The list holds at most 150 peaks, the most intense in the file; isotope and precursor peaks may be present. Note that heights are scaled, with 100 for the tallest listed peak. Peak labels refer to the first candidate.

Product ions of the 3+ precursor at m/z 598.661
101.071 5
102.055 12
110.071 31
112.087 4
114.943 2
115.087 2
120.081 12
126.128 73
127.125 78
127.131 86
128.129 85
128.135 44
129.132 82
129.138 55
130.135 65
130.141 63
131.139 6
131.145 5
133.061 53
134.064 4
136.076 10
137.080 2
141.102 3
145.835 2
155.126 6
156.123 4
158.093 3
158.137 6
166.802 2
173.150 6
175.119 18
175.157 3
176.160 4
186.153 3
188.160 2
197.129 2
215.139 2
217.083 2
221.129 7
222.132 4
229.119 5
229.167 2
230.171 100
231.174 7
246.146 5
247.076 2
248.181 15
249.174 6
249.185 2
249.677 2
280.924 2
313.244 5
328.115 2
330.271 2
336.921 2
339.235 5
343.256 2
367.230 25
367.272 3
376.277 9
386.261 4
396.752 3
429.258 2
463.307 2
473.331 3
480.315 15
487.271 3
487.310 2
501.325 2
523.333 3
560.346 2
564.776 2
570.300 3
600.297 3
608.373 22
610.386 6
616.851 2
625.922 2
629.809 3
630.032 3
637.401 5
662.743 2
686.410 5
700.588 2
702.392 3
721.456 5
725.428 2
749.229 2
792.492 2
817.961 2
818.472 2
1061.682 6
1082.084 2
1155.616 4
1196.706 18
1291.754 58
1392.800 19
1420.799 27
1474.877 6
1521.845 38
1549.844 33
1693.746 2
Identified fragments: [(133.061, "y(1)"), (246.146, "y(2)"), (367.230, "b(1)"), (480.315, "b(2)"), (608.373, "b(3)"), (721.456, "b(4)"), (792.492, "b(5)"), (396.752, "b(5)++"), (1061.682, "b(7)"), (229.119, "y(2)-NH3"), (339.235, "a(1)"), (101.071, "imm. Q"), (102.055, "imm. E"), (110.071, "imm. H"), (112.087, "imm. R-NH3"), (230.171, "tag ion"), (126.128, "tag reporter"), (127.125, "tag reporter"), (127.131, "tag reporter"), (128.129, "tag reporter"), (128.135, "tag reporter"), (129.132, "tag reporter"), (129.138, "tag reporter"), (130.135, "tag reporter"), (130.141, "tag reporter"), (131.139, "tag reporter"), (131.145, "tag reporter"), (134.064, "y(1) M+1"), (231.174, "tag ion M+1")]
Candidates: {"[+229.1629]-HLQLAIRNDEELN": "confident"}
Modified residues: a TMT 6/10/11-plex tag on the N-terminus | Chemical formula: C74[13C]4H129N22[15N]O25 | Calculated mass: 1792.9635 Da | Matched intensity: 68% | Cleavages seen: 8 of 12 | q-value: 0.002 | Neutral mass: 1792.961 Da | Cleavage: one end was not made by the enzyme

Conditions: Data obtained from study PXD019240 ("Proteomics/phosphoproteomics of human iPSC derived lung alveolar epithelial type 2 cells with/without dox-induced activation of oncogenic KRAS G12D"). Material from Homo sapiens was analysed. Experimental condition: strain: iPSC line with NKX2-1 GFP and SFTPC tdTomato reporters; material: iPSC-derived alveolar epithelial type 2 cells; genotype: doxycycline-inducible KRAS G12D in AAVS1; extract: whole proteome; tmt mix: doxycycline vs vehicle. Protease for the digest: trypsin. The instrument in this experiment was Q Exactive HF-X. Note that fragments of known charge are reported as if singly charged.